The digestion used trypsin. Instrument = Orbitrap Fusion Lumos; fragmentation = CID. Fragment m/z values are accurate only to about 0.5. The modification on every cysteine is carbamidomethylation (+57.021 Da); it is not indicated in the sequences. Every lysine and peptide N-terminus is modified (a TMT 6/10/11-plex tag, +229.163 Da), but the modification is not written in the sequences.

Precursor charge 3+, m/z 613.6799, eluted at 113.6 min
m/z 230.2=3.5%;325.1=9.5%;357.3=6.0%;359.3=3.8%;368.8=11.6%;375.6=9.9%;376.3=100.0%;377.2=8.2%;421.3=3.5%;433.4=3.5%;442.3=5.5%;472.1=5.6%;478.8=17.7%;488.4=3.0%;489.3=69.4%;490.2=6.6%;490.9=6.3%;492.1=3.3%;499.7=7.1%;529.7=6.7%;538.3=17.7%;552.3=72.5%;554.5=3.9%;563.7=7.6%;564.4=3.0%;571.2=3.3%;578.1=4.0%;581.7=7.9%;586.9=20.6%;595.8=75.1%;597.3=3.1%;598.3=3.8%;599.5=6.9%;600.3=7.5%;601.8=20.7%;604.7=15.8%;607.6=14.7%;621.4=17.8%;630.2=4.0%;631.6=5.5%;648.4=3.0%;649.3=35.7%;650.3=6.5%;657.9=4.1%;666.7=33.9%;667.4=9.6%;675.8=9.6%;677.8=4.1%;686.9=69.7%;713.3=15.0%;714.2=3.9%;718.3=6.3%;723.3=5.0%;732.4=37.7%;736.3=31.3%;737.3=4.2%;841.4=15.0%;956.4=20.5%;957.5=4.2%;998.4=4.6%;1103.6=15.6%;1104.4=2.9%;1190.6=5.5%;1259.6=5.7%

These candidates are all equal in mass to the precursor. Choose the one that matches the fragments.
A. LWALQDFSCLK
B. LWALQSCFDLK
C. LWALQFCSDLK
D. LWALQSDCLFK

LWALQDFSCLK, listed as A. Number of matched b and y ions: 17 for A, 10 for B, 10 for C and 8 for D.

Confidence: 0.99
Peak assignments: 325.1 [y3++] | 368.8 [y4++] | 376.3 [y1+] | 377.2 [y1+ 13C] | 421.3 [b5++] | 442.3 [y5++] | 478.8 [b6++] | 489.3 [y2+] | 490.2 [y2+ 13C] | 499.7 [y6++] | 552.3 [b7++] | 563.7 [y7++] | 586.9 [b8-H2O++] | 595.8 [b8++] | 600.3 [b3+] | 607.6 [precursor-H2O+++] | 649.3 [y3+] | 650.3 [y3+ 13C] | 666.7 [b9-H2O++] | 675.8 [b9++] | 713.3 [b4+] | 714.2 [b4+ 13C] | 718.3 [y4-H2O+] | 723.3 [b10-H2O++] | 732.4 [b10++] | 736.3 [y4+] | 737.3 [y4+ 13C] | 841.4 [b5+] | 956.4 [b6+] | 957.5 [b6+ 13C] | 998.4 [y6+] | 1103.6 [b7+] | 1104.4 [b7+ 13C] | 1190.6 [b8+]